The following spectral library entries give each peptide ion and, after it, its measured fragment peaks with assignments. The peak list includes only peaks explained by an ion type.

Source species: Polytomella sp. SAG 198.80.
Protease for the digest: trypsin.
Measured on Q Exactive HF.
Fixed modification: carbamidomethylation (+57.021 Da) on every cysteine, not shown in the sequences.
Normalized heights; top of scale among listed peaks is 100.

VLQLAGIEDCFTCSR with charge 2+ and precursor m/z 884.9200
1244.50;100 y10,
1315.54;87 y11,
1074.39;43 y8,
1428.62;42 y12,
830.33;24 y6,
1187.48;16 y9,
945.35;16 y7,
341.22;7 b3,
1539.65;5 y13-17,
1056.38;5 y8-18,
1226.48;4 y10-18,
769.84;4 y13-18(2+),
242.15;3 int LQ,
670.30;2 y5,
454.30;2 b4,
523.23;2 y4,
213.16;2 b2,
185.16;1 a2,
313.19;1 int QLA
Reliability: 0.99

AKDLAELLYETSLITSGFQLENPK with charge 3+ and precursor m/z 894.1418
1120.56;100 y10,
1019.51;61 y9,
932.48;46 y8,
1233.64;33 y11,
854.49;23 b8,
1334.69;19 b12,
1316.66;17 b12-18,
1017.55;15 b9,
1146.60;13 b10,
1247.63;13 b11,
728.39;12 y6,
358.21;11 y3,
600.33;9 y5,
741.41;7 b7,
628.33;7 b6,
487.25;6 y4,
244.16;5 y2,
136.08;5 Y immonium,
428.25;4 b4,
341.18;3 y3-17,
357.17;3 int LEN,
129.10;2 y1-18,
120.08;2 F immonium,
333.16;2 int GFQ,
147.11;2 y1
Reliability: 0.99

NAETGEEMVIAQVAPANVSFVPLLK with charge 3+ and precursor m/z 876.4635
1184.70;100 y11,
470.33;39 y4,
961.39;38 b9,
1255.73;35 y12,
803.50;27 y7,
862.31;23 b8,
943.38;22 b9-18,
1016.61;9 y9,
616.31;9 int PANVSF,
731.28;7 b7,
592.85;7 y11(2+),
283.14;5 int PAN,
382.21;4 int PANV,
315.13;4 b3,
569.40;4 y5,
200.10;3 int AQ,
186.09;3 b2,
416.17;3 b4,
260.20;2 y2,
324.23;2 int PLL,
299.17;2 int AQV,
158.09;2 a2,
313.19;2 int IAQ,
211.14;1 int PL,
169.10;1 int AP,
120.08;1 F immonium,
228.13;1 int QV,
147.11;1 y1,
129.10;1 y1-18,
298.10;1 b3-17,
200.14;1 int QV-28
Reliability: 0.99

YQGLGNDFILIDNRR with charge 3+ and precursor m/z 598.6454
751.90;100 y13(2+),
523.81;30 y8(2+),
666.85;28 y11(2+),
807.42;21 y14-17(2+),
769.43;20 y6-17,
136.08;15 Y immonium,
723.39;12 y12(2+),
445.26;10 y3,
656.35;10 y5-17,
882.51;6 y7-17,
581.32;5 y9(2+),
292.13;5 b2,
815.93;5 y14(2+),
175.12;5 y1,
560.28;5 y4,
120.08;4 F immonium,
658.34;4 y11-17(2+),
428.24;3 y3-17,
543.26;3 y4-17,
638.34;3 y10(2+),
275.10;2 b2-17,
349.15;2 b3,
287.10;2 int GND
Reliability: 0.99

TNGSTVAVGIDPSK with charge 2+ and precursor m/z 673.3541
786.44;100 y8,
616.33;80 y6,
331.20;69 y3,
986.55;53 y10,
715.40;52 y7,
1130.60;46 y12,
885.51;42 y9,
446.22;26 y4,
147.11;12 y1,
216.10;11 b2,
129.10;11 y1-18,
234.14;8 y2,
313.19;7 y3-18,
273.12;7 b3,
342.14;6 b4-18,
559.31;5 y5,
385.21;5 y8-17(2+),
130.09;5 y1-17
Reliability: 0.99